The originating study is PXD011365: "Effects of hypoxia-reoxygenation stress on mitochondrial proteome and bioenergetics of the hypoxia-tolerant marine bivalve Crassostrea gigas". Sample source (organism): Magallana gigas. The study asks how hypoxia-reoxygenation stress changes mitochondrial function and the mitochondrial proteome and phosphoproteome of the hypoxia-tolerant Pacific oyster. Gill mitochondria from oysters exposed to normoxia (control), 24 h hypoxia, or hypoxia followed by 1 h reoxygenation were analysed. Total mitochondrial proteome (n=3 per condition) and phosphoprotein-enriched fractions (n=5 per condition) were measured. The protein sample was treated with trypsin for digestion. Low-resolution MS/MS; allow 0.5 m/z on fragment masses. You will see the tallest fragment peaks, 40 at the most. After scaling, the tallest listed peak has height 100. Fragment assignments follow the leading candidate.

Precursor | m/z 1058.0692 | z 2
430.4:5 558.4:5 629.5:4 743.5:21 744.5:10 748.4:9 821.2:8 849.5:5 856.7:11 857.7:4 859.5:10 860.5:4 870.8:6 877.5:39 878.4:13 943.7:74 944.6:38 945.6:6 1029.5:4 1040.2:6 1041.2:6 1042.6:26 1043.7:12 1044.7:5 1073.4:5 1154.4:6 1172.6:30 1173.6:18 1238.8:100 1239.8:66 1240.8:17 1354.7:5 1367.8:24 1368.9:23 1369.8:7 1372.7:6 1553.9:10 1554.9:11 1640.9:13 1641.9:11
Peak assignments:
430.4 y4+
558.4 y5+
629.5 y6+
743.5 y7+
856.7 y8+
943.7 y9+
1042.6 y10+
1238.8 y12+
1367.8 y13+
1553.9 y15+
1640.9 y16+
821.2 y16++
870.8 y17++
748.4 b7+
877.5 b8+
1073.4 b10+
1172.6 b11+
1372.7 b13+
859.5 b8-H2O+
1354.7 b13-H2O+
849.5 a8+
744.5 y7+ M+1
857.7 y8+ M+1
878.4 b8+ M+1
944.6 y9+ M+1
1043.7 y10+ M+1
1173.6 b11+ M+1
1239.8 y12+ M+1
1368.9 y13+ M+1
1554.9 y15+ M+1
1641.9 y16+ M+1
Proposed peptide: IDFVSGEEPVVSINAQGLLK
How sure: near certain
Modified residues: none | Formula: C95H155N23O31 | Theoretical neutral mass: 2114.1259 Da | Mass error: -1.0 ppm | Intensity explained: 91% | Backbone bonds with an ion: 12 of 19 | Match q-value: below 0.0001 | Protein's organism: Magallana gigas | Stretches of unproven order: I1-F3, G6-E7, P9-V10, G17-K20